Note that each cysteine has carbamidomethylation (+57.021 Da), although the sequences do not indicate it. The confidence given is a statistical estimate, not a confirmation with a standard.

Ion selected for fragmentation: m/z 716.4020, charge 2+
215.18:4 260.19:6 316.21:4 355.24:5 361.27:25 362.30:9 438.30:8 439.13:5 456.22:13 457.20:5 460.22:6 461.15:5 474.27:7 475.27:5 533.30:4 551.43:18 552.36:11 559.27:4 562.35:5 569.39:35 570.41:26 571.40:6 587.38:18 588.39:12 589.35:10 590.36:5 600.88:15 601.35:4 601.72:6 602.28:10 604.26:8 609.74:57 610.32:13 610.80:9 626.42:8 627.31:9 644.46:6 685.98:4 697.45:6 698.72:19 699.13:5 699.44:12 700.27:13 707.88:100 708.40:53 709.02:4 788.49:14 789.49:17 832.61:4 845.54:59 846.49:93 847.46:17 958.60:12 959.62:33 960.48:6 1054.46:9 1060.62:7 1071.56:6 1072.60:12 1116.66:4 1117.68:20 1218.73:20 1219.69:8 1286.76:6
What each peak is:
m/z 215.18: b2
m/z 260.19: y2
m/z 316.21: b3
m/z 355.24: b4-H2O
m/z 361.27: y3
m/z 456.22: b5-H2O
m/z 457.20: b5-H2O isotope
m/z 460.22: y4
m/z 474.27: b5
m/z 569.39: b6-H2O
m/z 587.38: b6
m/z 589.35: y5
m/z 590.36: y5 isotope
m/z 609.74: y12++
m/z 626.42: b7-H2O
m/z 644.46: b7
m/z 697.45: b8-H2O
m/z 699.44: y6-H2O
m/z 707.88: parent-H2O++
m/z 788.49: y7
m/z 845.54: y8
m/z 958.60: y9
m/z 1071.56: b11
m/z 1116.66: y11
Proposed sequence: TLTGTIGAQEVTLK - near certain
Modified residues: none
Chemical formula: C62H110N16O22
Precursor error: -6.0 ppm
Share of listed intensity explained: 44%
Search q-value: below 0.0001
Protein match: Uncharacterized protein (AB1Y20_021734, A0AB34JN27)
Position in protein: 317-330
Precursor neutral mass: 1430.789 Da

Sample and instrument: Species sampled: Prymnesium parvum. Sample conditions: strain: 12B1; material: lyophilized cell pellet; extract: tryptic peptides (urea/SDS lysate). Proteolytic enzyme: trypsin. Which instrument and fragmentation? Orbitrap Fusion and CID. Fragment masses are of low resolution, good to about 0.5 m/z.